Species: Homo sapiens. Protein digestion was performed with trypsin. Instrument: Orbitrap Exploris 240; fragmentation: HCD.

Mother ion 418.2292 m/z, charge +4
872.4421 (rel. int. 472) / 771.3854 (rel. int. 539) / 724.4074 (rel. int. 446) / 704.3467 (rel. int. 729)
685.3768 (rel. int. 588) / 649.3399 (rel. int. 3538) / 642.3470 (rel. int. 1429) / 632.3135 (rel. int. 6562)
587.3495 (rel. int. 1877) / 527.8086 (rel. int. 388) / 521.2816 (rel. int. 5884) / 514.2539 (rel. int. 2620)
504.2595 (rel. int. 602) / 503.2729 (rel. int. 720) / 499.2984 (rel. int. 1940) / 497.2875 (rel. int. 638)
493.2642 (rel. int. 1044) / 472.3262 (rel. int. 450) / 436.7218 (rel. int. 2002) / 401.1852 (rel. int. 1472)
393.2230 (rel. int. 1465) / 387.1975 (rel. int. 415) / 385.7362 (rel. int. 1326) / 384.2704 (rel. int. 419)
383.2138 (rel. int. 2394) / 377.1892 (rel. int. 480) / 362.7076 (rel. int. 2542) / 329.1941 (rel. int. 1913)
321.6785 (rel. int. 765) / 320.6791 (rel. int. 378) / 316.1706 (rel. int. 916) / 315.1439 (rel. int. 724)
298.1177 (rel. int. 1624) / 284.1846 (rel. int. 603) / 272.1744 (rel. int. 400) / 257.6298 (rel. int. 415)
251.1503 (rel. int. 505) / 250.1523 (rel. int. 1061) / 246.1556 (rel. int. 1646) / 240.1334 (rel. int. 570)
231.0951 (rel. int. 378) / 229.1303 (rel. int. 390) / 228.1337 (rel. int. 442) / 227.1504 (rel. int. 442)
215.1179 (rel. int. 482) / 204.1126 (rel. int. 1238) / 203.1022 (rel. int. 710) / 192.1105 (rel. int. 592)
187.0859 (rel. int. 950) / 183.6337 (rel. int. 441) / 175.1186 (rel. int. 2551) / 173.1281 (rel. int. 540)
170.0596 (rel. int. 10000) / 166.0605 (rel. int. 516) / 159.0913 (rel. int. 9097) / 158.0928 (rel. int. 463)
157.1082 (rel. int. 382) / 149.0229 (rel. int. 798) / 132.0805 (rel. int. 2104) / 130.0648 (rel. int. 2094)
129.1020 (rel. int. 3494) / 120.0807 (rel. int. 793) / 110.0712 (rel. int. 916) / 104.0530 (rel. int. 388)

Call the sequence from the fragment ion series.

A neutral mass of 1668.888 Da follows from the precursor at m/z 418.2292 with charge 4+.

y series (read from the C-terminus; start 19.018, water plus a proton):
y1 175.1186: +156.1008 = R
y2 246.1556: +71.0370 = A
y3 383.2138: +137.0582 = H
y4 514.2539: +131.0401 = M
y5 642.3470: +128.0931 = K
y6 771.3854: +129.0384 = E
y7 872.4421: +101.0567 = T
Mass difference, last y ion to MH+: 797.45 = residues not identified by this step

Start at 1.007 (a proton) and follow the b series from the N-terminus:
b ion 384.2704: +383.2631 = residues not identified by this step
b ion 499.2984: +115.0280 = D
b ion 685.3768: +186.0784 = W

From b 685.3768, y 872.4421 and the neutral mass: 113.08 = L/I

These singly charged ions give only part of the sequence: [383.2631 Da]DWLTEKMHAR. Any L could be I.

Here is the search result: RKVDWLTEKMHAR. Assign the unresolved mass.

383.2631 Da is RKV, whose residues add up to 383.264.
Its calculated mass is 1668.888 Da, and the precursor gives 1668.888.

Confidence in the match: 99%
Labelled peaks: 104.0530 = imm M | 110.0712 = imm H | 157.1082 = y1-H2O | 158.0928 = y1-NH3 | 159.0913 = imm W | 175.1186 = y1 | 183.6337 = b3-H2O(2+) | 192.1105 = y3(2+) | 229.1303 = b5(3+) | 246.1556 = y2 | 250.1523 = b4(2+) | 257.6298 = y4(2+) | 321.6785 = y5(2+) | 383.2138 = y3 | 384.2704 = b3 | 436.7218 = y7(2+) | 493.2642 = y8(2+) | 499.2984 = b4 | 514.2539 = y4 | 642.3470 = y5 | 685.3768 = b5 | 771.3854 = y6 | 872.4421 = y7